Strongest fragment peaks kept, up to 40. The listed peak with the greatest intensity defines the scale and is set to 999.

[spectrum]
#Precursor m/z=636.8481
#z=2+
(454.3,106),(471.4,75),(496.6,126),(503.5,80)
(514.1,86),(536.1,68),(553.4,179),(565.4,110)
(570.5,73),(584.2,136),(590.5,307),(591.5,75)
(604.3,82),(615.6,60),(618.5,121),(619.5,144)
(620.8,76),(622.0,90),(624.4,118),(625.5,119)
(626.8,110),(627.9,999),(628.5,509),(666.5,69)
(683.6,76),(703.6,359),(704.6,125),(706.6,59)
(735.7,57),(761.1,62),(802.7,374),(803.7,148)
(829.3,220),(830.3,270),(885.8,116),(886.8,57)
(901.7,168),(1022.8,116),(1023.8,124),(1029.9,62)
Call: QDGAVVISTLNR (prob. 99%)
Modifications: none
Theoretical neutral mass: 1271.6834 Da
Precursor mass error: -1.3 ppm
Matched intensity: 52%
Bond coverage: 6 of 11
Measured neutral mass: 1271.682 Da
Ion assignments: 627.9 (prec-18^2+), 802.7 (y(7)), 703.6 (y(6)), 590.5 (y(5)), 553.4 (b(6)-17), 901.7 (y(8)), 803.7 (y(7) iso1), 704.6 (y(6) iso1), 454.3 (b(5)-17), 503.5 (y(4)), 683.6 (b(7)), 471.4 (b(5)), 591.5 (y(5) iso1), 570.5 (b(6)), 666.5 (b(7)-17), 1029.9 (y(10))

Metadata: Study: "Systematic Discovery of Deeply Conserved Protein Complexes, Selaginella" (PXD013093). Sample from Selaginella moellendorffii. The sample: run type: fraction series; material: green tissue; extract: native protein extract, size exclusion chromatography; fraction: SEC fraction 23. Digestion enzyme: trypsin. Acquisition instrument: Orbitrap Fusion Lumos. MS2 resolution: low (0.5 m/z tolerance).